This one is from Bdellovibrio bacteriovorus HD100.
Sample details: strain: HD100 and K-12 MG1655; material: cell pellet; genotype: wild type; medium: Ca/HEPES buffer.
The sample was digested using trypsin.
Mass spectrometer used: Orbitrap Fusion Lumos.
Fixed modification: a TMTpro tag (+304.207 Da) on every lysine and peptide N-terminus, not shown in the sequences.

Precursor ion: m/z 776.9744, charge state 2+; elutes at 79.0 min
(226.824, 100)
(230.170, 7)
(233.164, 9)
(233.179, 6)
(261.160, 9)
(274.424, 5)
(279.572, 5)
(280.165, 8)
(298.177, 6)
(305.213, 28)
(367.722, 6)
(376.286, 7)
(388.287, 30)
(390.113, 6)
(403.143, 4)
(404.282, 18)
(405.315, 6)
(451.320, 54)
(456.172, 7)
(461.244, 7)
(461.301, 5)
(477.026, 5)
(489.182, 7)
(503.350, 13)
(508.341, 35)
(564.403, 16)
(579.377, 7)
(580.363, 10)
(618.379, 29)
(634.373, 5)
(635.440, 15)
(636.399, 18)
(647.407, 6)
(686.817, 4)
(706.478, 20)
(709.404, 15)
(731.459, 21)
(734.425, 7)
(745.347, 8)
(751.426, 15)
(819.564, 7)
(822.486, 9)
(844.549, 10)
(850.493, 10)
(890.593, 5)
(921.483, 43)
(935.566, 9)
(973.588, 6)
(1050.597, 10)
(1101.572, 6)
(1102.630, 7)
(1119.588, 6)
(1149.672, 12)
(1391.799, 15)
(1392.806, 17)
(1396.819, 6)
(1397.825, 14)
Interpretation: VVDLIEEK (99%)
Modifications: only the fixed ones
Formula: C58[13C]14H123N11[15N]4O21
Mass error: -1.7 ppm
Backbone bonds with an ion: 7 of 7
From protein: Transcriptional regulator, LysR family (Bd0897, Q6MPF8)
Fragment assignments: whole tag = 305.21, a1 = 376.29, b1 = 404.28, y1 = 451.32, b2 = 503.35, y2 = 580.36, b3 = 618.38, y3 = 709.40, b4 = 731.46, y4 = 822.49, b5 = 844.55, y5 = 935.57, b6 = 973.59, y6 = 1050.60, b7 = 1102.63, y7 = 1149.67